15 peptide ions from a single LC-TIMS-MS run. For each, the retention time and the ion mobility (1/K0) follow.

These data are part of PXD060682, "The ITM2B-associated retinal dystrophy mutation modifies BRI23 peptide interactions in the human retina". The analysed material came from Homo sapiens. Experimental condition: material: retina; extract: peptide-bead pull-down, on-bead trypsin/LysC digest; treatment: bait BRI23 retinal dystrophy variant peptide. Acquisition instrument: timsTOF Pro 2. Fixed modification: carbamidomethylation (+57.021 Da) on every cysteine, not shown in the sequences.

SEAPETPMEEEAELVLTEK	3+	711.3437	39.6	0.922
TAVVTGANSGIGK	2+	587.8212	11.0	0.890
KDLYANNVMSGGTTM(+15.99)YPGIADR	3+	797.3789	31.7	0.948
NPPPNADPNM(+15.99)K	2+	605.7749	6.0	0.866
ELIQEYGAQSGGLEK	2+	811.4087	21.6	1.041
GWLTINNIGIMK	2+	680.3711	39.1	0.989
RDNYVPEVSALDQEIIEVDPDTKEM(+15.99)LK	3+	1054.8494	39.3	1.204
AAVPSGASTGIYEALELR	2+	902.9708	36.8	1.133
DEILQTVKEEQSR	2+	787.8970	19.9	1.071
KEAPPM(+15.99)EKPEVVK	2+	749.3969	7.5	1.013
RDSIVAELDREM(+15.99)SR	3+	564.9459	30.5	0.865
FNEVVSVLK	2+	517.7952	26.7	0.874
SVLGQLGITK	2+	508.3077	29.6	0.845
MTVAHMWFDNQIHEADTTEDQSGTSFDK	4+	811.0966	31.6	1.016
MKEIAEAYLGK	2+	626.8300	19.8	0.978